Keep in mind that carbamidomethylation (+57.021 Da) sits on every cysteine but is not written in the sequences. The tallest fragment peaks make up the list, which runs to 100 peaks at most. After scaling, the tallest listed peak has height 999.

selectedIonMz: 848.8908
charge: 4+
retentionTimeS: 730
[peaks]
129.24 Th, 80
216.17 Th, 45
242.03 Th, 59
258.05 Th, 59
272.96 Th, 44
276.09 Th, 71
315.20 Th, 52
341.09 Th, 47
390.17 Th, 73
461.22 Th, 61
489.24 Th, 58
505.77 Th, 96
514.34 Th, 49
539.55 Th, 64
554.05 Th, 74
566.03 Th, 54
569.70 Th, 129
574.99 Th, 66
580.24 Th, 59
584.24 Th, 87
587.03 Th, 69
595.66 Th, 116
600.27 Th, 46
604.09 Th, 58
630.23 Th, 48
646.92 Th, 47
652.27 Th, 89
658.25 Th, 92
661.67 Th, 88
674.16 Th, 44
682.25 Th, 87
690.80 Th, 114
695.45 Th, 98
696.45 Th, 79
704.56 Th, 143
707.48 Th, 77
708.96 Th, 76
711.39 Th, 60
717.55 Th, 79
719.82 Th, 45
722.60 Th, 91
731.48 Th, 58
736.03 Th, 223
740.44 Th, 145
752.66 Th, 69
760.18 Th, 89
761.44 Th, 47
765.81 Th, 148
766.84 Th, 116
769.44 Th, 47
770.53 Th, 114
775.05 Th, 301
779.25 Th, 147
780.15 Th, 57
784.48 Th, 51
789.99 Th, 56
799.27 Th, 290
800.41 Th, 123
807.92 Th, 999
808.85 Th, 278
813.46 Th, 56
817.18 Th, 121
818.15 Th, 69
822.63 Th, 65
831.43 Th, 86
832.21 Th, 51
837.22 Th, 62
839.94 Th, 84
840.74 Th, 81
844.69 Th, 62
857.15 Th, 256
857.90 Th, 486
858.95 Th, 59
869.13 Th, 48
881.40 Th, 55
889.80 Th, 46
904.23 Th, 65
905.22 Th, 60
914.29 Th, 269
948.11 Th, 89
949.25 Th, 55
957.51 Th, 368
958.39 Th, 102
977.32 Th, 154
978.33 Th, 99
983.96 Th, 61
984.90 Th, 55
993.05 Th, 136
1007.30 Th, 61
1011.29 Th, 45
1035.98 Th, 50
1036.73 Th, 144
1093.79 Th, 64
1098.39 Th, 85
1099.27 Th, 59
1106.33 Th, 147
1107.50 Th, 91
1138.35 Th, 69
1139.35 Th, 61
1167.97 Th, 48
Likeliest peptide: GPSPNTHTTGGVTNSASLVGSGNNSGHSGNANANEK
Confidence: almost certain
Modified residues: none
Mass error: -1.0 ppm
Bond coverage: 14 of 35
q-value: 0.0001
Measured neutral mass: 3391.534 Da
Residues the ladder does not order: G1-S3, P4-V12, T13-N14, L18-V19, G20-S21, G22-S25, G26-S28, N30-N32, E35-K36
Annotation: 242.03 (b3+); 276.09 (y2+); 390.17 (y3+); 461.22 (y4+); 736.03 (y15++); 740.44 (b16++); 760.18 (y7+); 799.27 (y8-H2O+); 800.41 (y8-H2O+ isotope); 807.92 (y17++); 817.18 (y8+); 818.15 (y8+ isotope); 831.43 (b18-H2O++); 914.29 (y19++); 957.51 (y20++); 993.05 (y21++); 1036.73 (y22++); 1098.39 (y11+); 1099.27 (y11+ isotope); 1106.33 (b12+); 1107.50 (b12+ isotope)

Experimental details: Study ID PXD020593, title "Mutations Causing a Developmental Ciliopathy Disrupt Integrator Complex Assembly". Organisms in this study: Drosophila melanogaster and Homo sapiens. Digestion of the proteins employed trypsin. The measurements were made on Orbitrap Fusion. The fragment scans are low resolution (about ±0.5 m/z).